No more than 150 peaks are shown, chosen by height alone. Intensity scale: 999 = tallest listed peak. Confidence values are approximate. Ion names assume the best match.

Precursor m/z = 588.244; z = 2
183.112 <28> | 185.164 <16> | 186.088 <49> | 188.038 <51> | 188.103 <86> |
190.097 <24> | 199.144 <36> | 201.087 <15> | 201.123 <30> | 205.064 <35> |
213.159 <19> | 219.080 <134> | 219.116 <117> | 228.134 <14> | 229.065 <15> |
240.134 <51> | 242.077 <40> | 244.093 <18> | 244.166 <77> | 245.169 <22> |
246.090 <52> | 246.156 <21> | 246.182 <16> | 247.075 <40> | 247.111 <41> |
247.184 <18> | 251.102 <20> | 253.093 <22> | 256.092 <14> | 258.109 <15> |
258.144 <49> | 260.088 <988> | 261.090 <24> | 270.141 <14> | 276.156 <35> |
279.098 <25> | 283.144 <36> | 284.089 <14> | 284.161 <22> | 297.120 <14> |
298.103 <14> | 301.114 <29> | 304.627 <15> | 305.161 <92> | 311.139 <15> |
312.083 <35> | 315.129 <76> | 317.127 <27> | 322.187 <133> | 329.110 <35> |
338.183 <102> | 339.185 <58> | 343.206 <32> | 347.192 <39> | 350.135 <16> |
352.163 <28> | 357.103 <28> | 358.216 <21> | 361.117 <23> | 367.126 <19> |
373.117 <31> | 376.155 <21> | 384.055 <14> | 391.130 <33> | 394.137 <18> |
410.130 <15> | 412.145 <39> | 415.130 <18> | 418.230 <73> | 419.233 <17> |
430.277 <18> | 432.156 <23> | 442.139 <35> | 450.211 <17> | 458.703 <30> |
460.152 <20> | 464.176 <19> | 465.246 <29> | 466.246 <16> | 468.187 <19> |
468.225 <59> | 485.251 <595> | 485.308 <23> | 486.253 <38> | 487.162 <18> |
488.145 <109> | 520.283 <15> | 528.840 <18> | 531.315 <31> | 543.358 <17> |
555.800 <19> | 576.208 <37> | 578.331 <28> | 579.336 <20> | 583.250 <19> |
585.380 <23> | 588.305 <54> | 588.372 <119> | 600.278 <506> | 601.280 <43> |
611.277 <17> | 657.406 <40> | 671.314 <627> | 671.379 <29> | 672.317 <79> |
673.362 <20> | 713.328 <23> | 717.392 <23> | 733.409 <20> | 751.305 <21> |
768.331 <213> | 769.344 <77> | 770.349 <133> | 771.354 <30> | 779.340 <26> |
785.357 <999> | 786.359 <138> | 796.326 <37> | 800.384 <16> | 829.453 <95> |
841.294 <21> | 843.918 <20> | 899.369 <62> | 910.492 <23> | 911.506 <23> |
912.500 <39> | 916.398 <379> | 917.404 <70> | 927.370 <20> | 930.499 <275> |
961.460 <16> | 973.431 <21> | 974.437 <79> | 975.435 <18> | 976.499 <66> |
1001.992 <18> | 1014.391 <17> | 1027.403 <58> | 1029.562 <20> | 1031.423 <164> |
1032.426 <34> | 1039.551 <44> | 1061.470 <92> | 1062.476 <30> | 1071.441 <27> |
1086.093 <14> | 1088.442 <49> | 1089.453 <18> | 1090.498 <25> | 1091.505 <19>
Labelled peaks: {"322.187": "y2+ +FR", "485.251": "y3+ +Y", "600.278": "y4+ +D", "671.314": "y5+ +A", "785.357": "y6+ +N", "916.398": "y7+ +M", "458.703": "y7++", "1031.423": "y8+ +D", "1088.442": "y9+ +G", "260.088": "b3+ +SGD", "391.130": "b4+ +M", "576.208": "b6+ +NA", "305.161": "y2-NH3+", "468.225": "y3-NH3+", "583.250": "y4-NH3+", "768.331": "y6-NH3+", "899.369": "y7-NH3+", "1014.391": "y8-NH3+", "242.077": "b3-H2O+", "373.117": "b4-H2O+", "487.162": "b5-H2O+", "488.145": "b5-NH3+", "186.088": "int(NA)", "219.080": "int(DM-CO)", "246.090": "int(MN)", "247.075": "int(DM)", "251.102": "int(DY-CO)", "279.098": "int(DY)", "283.144": "int(YF-CO)", "301.114": "int(NAD)", "311.139": "int(YF)", "317.127": "int(MNA)", "350.135": "int(ADY)", "361.117": "int(DMN)", "432.156": "int(DMNA)", "464.176": "int(NADY)", "261.090": "b3+ isotope", "486.253": "y3+ isotope", "601.280": "y4+ isotope", "672.317": "y5+ isotope", "786.359": "y6+ isotope", "917.404": "y7+ isotope", "1032.426": "y8+ isotope", "1089.453": "y9+ isotope"}
Candidates:
- SGDMNADYFR [0.99]
Modified residues: none | Chemical formula: C49H70N14O18S | Share of listed intensity explained: 62% | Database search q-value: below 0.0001 | Taxon: Chlorobaculum tepidum | Precursor neutral mass: 1174.473 Da
Apparently also in the isolation window: M(+15.99)VTGDNLAIAR/2 at m/z 588.81, with y2+ 246.156, b2+ 247.111, y4+ 430.277, y5+ 543.358, y6+ 657.406, y8+ 829.453, y9+ 930.499, y10+ 1029.562

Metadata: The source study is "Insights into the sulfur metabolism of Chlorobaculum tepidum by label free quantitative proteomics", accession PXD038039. The sample was sourced from Chlorobaculum tepidum TLS. Recorded for this sample: material: whole cell lysate; time: 40 hours post incubation. The peptides come from proteins digested with trypsin. The technique used to fragment the peptides was HCD.